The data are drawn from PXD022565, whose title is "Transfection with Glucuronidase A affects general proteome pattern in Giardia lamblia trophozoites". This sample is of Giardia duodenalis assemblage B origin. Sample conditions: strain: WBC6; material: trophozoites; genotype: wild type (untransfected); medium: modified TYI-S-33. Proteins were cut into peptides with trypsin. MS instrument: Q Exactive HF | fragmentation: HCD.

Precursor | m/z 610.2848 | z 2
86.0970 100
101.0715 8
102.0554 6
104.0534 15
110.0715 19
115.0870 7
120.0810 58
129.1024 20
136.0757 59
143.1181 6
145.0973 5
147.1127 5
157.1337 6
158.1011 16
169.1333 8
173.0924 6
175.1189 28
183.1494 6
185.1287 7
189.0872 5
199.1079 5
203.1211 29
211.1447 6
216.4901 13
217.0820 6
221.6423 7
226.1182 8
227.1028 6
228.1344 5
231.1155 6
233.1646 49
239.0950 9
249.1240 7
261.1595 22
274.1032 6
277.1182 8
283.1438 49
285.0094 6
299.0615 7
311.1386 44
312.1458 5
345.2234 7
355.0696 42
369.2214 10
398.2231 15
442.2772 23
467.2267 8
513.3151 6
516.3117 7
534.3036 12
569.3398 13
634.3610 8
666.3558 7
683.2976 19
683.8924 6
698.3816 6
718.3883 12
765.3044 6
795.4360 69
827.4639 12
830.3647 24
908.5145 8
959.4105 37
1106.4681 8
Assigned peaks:
86.0970,imm(L/I)
102.0554,imm(E)
120.0810,imm(F)
136.0757,imm(Y)
175.1189,y1
233.1646,a2
261.1595,b2
467.2267,y3
683.2976,y5
830.3647,y6
959.4105,y7
1106.4681,y8
Ranked matches: {"LFEFSEYER": "secure, 99%"}
Elemental formula: C57H78N12O18; Calculated mass: 1218.5557 Da; Bonds covered: 6 of 8; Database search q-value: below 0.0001; Order taken from the database: S5-E6, Y7-E8